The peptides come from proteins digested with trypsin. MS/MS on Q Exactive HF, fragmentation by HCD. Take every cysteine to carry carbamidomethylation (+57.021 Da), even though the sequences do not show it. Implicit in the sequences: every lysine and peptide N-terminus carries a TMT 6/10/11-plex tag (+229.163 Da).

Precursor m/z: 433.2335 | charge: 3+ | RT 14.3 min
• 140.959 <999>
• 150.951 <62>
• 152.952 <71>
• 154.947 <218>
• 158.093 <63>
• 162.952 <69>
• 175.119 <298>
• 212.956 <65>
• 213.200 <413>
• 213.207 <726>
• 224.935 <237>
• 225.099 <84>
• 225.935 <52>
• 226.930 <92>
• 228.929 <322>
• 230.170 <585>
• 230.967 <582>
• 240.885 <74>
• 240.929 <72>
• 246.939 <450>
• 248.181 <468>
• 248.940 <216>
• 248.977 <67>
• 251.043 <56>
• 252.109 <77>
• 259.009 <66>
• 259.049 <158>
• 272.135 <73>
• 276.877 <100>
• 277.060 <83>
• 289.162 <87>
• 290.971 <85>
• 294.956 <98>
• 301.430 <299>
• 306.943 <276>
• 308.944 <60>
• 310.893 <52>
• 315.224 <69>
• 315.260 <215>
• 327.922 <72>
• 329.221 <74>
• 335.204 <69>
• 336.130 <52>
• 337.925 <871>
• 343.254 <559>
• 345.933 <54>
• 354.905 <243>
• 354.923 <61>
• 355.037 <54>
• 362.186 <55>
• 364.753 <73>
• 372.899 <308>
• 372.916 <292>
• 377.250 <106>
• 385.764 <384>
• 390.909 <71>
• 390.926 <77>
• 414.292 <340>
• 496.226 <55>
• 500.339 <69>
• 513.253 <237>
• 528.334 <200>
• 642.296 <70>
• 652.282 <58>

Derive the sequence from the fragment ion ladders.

Precursor m/z 433.2335 at 3+ works out to 1296.679 Da neutral mass.

y ions in order from the C-terminus, measured from water plus a proton (19.018):
y1 175.119: +156.101 = R
y2 289.162: +114.043 = N
y4 513.253: +224.091 = a gap that fits H + S (order open)
y5 642.296: +129.043 = E
Delta mass, final y ion to intact peptide (MH+): 655.39 = a stretch that the mass alone does not identify

b ions read from the N-terminal end; the starting point is a proton (1.007):
b1 343.254: +342.247 = L/I with the terminal +229.16
b2 414.292: +71.038 = A
b3 528.334: +114.042 = N

From b 528.334, y 642.296 and the neutral mass: 128.06 = Q

Together the steps give LANQE[gap 224.091]NR, with each open stretch written as its mass. L is written for L/I.

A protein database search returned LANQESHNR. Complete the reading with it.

224.091 = SH (calculated 224.091)
The peptide's calculated mass is 1296.674 Da.

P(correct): 0.99
Annotation: 230.170 -> cleaved tag; 343.254 -> b1; 414.292 -> b2; 175.119 -> y1; 513.253 -> y4; 315.260 -> a1; 528.334 -> b3; 289.162 -> y2; 272.135 -> y2-NH3; 642.296 -> y5; 500.339 -> a3; 158.093 -> y1-NH3; 496.226 -> y4-NH3